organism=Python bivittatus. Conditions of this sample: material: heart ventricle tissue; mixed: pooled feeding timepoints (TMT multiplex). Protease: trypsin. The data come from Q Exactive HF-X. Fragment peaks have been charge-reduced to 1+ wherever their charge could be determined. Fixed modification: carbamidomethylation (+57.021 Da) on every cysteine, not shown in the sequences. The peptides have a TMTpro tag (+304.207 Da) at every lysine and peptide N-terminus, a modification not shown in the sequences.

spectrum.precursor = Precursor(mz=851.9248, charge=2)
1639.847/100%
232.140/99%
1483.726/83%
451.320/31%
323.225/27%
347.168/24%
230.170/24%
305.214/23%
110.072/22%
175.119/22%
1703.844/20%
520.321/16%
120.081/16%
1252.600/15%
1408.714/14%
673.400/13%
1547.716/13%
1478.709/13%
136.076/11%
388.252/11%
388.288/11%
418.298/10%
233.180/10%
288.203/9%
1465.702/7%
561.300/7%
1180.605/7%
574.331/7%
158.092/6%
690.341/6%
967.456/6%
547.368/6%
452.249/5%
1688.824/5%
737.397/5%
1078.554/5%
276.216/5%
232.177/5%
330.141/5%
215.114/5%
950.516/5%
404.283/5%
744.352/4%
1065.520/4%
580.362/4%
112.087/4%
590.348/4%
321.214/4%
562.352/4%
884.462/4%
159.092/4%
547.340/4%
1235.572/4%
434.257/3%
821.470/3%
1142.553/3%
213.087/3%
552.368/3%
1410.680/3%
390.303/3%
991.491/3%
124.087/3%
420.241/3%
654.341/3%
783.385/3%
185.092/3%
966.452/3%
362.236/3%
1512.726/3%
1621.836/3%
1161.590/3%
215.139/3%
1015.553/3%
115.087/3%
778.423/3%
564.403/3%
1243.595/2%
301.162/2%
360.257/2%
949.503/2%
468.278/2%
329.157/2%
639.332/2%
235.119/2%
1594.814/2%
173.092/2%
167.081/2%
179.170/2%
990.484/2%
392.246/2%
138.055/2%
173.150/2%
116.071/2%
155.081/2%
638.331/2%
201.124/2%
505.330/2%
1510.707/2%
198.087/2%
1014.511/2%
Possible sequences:
#1 M(ox)WVFEETIN(deam)GR (0.99)
Modifications: oxidation on M1 and deamidation on N9; Chemical formula: C70[13C]7H116N16[15N]2O23S; Share of listed intensity explained: 31%; Cleavages seen: 10 of 10; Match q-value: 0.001; Source protein: Glycerol-3-phosphate dehydrogenase [NAD(+)] (LOC103053874, A0A9F2R8B7); Residues: 98-108; Order not fixed by the main ion series: none
Peak assignments:
y2 232.140
y3 347.168
intact tag 305.214
y1 175.119
F immonium 120.081
b3-CH4SO 673.400
y5 561.300
b2-CH4SO 574.331
y1-NH3 158.092
y6 690.341
b1 452.249
b3 737.397
b6-CH4SO 1078.554
y3-NH3 330.141
y2-NH3 215.114
y9 1065.520
R-NH3 immonium 112.087
b4 884.462
W immonium 159.092
b6 1142.553
y8 966.452
b7 1243.595
b5-CH4SO 949.503
y3-H2O 329.157
b2 638.331
b10-H2O 1510.707